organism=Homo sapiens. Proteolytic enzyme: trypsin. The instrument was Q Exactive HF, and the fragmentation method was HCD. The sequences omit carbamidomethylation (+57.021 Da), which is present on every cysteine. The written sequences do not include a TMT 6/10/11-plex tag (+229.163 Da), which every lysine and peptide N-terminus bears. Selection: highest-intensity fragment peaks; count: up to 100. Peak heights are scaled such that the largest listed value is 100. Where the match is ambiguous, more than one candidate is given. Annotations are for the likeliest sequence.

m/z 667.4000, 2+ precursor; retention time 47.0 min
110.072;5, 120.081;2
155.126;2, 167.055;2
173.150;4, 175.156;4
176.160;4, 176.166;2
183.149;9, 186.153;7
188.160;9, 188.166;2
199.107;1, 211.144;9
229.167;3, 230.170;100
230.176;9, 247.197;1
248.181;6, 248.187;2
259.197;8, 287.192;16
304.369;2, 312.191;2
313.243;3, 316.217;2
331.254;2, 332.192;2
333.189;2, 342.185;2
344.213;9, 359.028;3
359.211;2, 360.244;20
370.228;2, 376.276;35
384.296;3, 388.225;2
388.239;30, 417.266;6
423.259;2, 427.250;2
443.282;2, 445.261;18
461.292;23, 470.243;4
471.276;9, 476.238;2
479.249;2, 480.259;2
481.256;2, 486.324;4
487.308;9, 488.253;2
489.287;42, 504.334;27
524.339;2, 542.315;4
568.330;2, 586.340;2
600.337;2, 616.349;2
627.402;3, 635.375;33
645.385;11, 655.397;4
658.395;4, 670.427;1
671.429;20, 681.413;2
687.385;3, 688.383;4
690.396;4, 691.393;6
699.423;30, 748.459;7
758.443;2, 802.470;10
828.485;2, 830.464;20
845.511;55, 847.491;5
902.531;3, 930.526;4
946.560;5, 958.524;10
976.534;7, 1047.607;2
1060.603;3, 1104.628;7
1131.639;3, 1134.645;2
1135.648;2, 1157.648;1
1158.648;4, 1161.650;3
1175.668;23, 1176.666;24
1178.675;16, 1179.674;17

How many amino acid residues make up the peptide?
A total of 8 residues.

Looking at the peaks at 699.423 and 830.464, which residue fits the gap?
Between the peaks lies a gap of 131.041, matching methionine (M), for which the residue mass is 131.040.

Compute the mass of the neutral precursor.
(m/z − 1.00728) × 2 = 1332.785 Da.

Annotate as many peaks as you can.
whole tag: 230.170
y5+: 845.511
b3+: 489.287
y1+: 376.276
y3+: 635.375
b5+: 699.423
b2+: 388.239
y2+: 504.334
a3+: 461.292
a2+: 360.244
b6+: 830.464
a5+: 671.429
b1+: 287.192
a6+: 802.470
b7+: 958.524
b3-H2O+: 471.276
y2-NH3+: 487.308
internal PL: 211.144
internal PL-CO: 183.149
a1+: 259.197
y4+: 748.459
y6+: 946.560
y2-H2O+: 486.324
precursor-H2O++: 658.395
internal PLMQ: 470.243
a7+: 930.526
b4+: 586.340
y5++: 423.259
y5-NH3+: 828.485
b2-H2O+: 370.228
internal PLM: 342.185
b5-H2O+: 681.413
b4-H2O+: 568.330
internal TPL: 312.191
y7+: 1047.607
internal TP: 199.107

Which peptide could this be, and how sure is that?
GTTPLMQK
P(correct): 0.99

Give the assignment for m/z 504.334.
The peak at m/z 504.334 comes from y2+, that is, the last 2 residues (QK), charge 1+.

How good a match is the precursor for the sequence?
Theoretical m/z 667.3993; mass error +1.0 ppm.

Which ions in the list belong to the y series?
y1, y2, y3, y4, y5, y6 and y7.

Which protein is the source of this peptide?
Isoform 1AC of Catenin delta-1 (CTNND1, O60716-3), residues 931 to 938.